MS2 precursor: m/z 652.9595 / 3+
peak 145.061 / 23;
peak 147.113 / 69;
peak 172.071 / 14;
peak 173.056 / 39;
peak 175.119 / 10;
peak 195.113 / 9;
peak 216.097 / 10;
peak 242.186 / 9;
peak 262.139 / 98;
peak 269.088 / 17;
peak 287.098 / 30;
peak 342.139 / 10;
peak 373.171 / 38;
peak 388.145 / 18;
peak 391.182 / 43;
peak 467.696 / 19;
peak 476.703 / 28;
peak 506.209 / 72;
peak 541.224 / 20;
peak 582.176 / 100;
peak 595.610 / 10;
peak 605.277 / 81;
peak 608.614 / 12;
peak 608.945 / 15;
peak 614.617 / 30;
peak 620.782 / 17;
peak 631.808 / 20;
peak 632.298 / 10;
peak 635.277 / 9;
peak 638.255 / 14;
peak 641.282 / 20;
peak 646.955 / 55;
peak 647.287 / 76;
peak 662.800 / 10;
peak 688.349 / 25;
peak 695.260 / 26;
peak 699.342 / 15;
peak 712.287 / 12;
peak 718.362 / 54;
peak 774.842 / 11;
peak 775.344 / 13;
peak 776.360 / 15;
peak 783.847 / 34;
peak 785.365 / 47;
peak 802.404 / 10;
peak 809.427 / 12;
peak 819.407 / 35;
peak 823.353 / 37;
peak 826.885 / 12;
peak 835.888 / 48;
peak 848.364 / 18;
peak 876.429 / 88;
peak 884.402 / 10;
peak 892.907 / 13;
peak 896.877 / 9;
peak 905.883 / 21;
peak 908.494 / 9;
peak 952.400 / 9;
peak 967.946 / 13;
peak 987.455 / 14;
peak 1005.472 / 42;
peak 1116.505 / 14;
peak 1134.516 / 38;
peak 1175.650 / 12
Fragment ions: y1+ 147.113, y2+ 262.139, y3+ 391.182, y4+ 506.209, y5+ 605.277, y6+ 718.362, y7+ 819.407, y8+ 876.429, y9+ 1005.472, y10+ 1134.516, y11++ 631.808, y12++ 688.349, y14++ 785.365, y15++ 835.888, y16++ 892.907, y16+++ 595.610, y17+++ 614.617, b2+ 173.056, b3+ 287.098, b4+ 388.145, b6+ 582.176, b7+ 695.260, b8+ 823.353, b9+ 952.400, b9++ 476.703, b10++ 541.224, b15++ 783.847, b16++ 848.364, b17++ 905.883, y3-H2O+ 373.171, y9-H2O+ 987.455, y10-H2O+ 1116.505, y14-H2O++ 776.360, y15-H2O++ 826.885, y16-NH3++ 884.402, b3-H2O+ 269.088, b9-H2O++ 467.696, b15-H2O++ 774.842, b17-H2O++ 896.877, a2+ 145.061, precursor-H2O+++ 646.955, precursor-NH3+++ 647.287, internal GN 172.071, internal NT 216.097, internal IK 242.186, b15-H2O++ isotope 775.344
Sequences that fit: {"DGNTGDIKEEGTLVDEDK and a sodium ion in place of a proton (+21.982 Da), position not fixed by the fragments": "probable, 90%"}
Neutral mass: 1955.857 Da

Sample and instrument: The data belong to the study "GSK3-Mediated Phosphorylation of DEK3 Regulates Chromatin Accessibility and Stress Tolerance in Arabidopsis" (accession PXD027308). organism=Arabidopsis thaliana. Experimental condition: material: seedling nuclei; time: 10 days old; genotype: DEK3-GFP wild type; treatment: GFP immunoprecipitation; extract: anti-GFP pull-down of cross-linked nuclear extract. The digestion used trypsin. The peptide ions were fragmented by HCD; the mass spectrometer was Q Exactive.